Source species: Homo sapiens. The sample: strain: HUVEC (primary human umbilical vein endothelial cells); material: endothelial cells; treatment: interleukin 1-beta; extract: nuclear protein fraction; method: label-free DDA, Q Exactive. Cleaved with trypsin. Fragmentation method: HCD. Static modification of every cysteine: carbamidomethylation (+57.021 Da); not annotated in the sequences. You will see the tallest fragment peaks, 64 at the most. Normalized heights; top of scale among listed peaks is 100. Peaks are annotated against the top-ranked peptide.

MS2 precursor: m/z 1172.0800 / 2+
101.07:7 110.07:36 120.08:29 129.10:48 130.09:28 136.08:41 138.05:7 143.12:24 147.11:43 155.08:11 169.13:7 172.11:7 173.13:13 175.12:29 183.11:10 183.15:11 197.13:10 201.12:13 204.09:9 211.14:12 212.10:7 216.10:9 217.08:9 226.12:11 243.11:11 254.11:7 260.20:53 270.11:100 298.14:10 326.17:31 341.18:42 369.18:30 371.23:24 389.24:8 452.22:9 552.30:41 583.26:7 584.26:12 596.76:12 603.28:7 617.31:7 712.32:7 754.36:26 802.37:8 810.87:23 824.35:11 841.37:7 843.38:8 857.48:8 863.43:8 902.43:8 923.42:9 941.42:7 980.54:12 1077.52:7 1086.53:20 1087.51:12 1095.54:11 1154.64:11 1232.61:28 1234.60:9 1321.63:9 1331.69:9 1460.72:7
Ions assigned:
270.11  int PGD
260.20  y2
129.10  y1-H2O
147.11  y1
552.30  y4
136.08  immonium Y
110.07  immonium H
369.18  int PGDV
1232.61  y10
130.09  y1-NH3
754.36  b8
371.23  y3-H2O
143.12  a2
1086.53  y19²⁺
584.26  int PGDVTN
980.54  y8
1095.54  y9
1331.69  y11
902.43  y15²⁺
389.24  y3
1460.72  y12
1077.52  y19-H2O²⁺
101.07  immonium Q
Top hit: GLPGDVTNQEVHDLLSDYELK via the M+1 peak
Estimated confidence: highly likely
PTMs: none; Formula: C102H160N26O37; Cleavages seen: 12 of 20; Protein match: Ribonucleoprotein PTB-binding 1 (RAVER1, Q8IY67); Residues: 65-85; Organism: Homo sapiens; Measured neutral mass: 2342.145 Da (M+1 peak); Residues whose order the peaks leave open: G1-L2, P3-V6, T7-N8, L14-D17